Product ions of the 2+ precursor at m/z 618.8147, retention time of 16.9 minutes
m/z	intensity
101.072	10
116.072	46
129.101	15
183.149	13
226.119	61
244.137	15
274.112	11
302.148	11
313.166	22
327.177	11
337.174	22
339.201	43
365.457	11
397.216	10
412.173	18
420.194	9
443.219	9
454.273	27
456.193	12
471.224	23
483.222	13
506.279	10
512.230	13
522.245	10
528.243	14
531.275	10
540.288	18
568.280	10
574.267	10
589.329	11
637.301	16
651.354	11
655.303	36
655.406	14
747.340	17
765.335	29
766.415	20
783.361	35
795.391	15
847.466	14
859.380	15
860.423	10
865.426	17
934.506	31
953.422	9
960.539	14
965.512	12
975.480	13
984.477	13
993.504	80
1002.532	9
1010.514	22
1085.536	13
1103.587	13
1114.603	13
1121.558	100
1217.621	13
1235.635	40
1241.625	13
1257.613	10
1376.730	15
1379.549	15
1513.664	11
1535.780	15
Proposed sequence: GAPTGSSPQPLQP
Match confidence: probable
Modified residues: none; Chemical formula: C53H85N15O19; Monoisotopic mass: 1235.6146 Da; Error: +0.2 ppm; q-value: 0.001; From protein: Interleukin-2 receptor subunit beta (IL2RB, P14784); Taxon: Homo sapiens; Measured neutral mass: 1235.615 Da; Stretches of unproven order: G1-P3, G5-S6, S7-P8, P10-L11
Interpreted peaks: b12 at 1121.558; b11 at 993.504; b3 at 226.119; y1 at 116.072; y3-H2O at 339.201; b8 at 655.303; b9 at 783.361; b9-H2O at 765.335; y4 at 454.273; b6 at 471.224; y7 at 766.415; b8-H2O at 637.301; y2 at 244.137; b12-H2O at 1103.587; b11-H2O at 975.480; a11 at 965.512; b4 at 327.177; a2 at 101.072

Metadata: The sample under study is from Homo sapiens. Sample details: run type: fraction series; strain: IHW09043; material: HLA-homozygous B lymphoblastoid cells; medium: RPMI with 15% fetal bovine serum and sodium pyruvate; extract: HLA-DQ-bound peptides (SPVL3 antibody affinity eluate); fraction: RP-HPLC fraction 17. Enzyme: none (no digestion step). MS/MS acquired on TripleTOF 5600.